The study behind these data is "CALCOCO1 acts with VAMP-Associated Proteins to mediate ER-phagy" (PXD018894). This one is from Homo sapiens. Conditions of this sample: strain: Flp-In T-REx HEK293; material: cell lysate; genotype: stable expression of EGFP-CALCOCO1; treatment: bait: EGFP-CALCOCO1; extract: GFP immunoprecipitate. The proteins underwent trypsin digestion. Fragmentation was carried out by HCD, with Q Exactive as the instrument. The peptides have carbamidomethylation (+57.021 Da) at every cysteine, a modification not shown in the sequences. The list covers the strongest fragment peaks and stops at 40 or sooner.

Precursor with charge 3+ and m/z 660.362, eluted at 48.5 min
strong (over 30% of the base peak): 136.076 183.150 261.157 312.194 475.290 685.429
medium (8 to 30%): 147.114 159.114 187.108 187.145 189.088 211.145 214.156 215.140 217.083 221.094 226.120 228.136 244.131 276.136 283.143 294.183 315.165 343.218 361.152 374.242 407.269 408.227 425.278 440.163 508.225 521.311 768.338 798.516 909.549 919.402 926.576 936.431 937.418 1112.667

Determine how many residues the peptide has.
Residues: 18.

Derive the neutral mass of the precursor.
With 1.00728 as the proton mass, (m/z − 1.00728) × 3 = 1978.064 Da.

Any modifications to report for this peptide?
None.

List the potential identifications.
YGGTFQNVSVQLPITLNK - secure

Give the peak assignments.
y6 685.429
y2 261.157
y4 475.290
internal-PIT 312.194
internal-LP-28 183.150
Imm-Y 136.076
internal-PIT-18 294.183
internal-LP 211.145
y3 374.242
internal-VS-28 159.114
y6^2 343.218
y2-17 244.131
internal-IT 215.140
y7 798.516
internal-VQ 228.136
b9-18 936.431
internal-IT-28 187.145
b7 768.338
internal-VS 187.108
y8-17 909.549
internal-LPIT 425.278
b5-18 508.225
b4-18 361.152
y1 147.114
internal-FQ 276.136
y8 926.576
b2 221.094
y10 1112.667
b9-17 937.418

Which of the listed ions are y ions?
y1, y2, y3, y4, y6, y7, y8 and y10.

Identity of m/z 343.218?
The ion observed at m/z 343.218 is y6^2. It represents the last 6 residues (PITLNK), charge 2+.

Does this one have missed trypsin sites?
Missed cleavages: none.